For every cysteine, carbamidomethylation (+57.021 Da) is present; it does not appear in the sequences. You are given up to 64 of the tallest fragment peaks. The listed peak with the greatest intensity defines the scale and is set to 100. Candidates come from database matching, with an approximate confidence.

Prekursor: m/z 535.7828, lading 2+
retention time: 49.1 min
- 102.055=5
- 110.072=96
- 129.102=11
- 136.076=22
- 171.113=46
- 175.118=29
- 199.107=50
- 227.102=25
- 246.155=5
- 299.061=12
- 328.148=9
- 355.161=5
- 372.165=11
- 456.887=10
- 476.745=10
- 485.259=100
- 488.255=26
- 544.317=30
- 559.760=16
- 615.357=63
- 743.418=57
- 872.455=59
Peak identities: 175.118 y1 +R, 246.155 y2 +A, 544.317 y5 +ANI, 615.357 y6 +A, 743.418 y7 +Q, 872.455 y8 +E, 485.259 y9^2 +P, 199.107 b2 +TP, 328.148 b3 +E, 476.745 y9-NH3^2, 171.113 a2, 227.102 internal-PE, 355.161 internal-PEQ, 102.055 imm(E)
Peptide call: TPEQAANIAR (high, 99%)
Modifications: none | Chemical formula: C44H75N15O16 | Theoretical neutral mass: 1069.5516 Da | Mass error: -0.5 ppm | Share of listed intensity explained: 71% | Bond coverage: 7 of 9 | Taxon: Pseudomonas putida | Precursor neutral mass: 1069.551 Da

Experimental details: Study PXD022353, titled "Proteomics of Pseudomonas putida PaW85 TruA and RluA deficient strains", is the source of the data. Organism(s): Pseudomonas putida KT2440. Conditions of this sample: strain: PaW85 (KT2440 isogenic); material: whole cells; genotype: wild type; medium: M9 glucose + casamino acids; time: mid-log phase. Digestion protease: trypsin. Recorded on LTQ Orbitrap XL.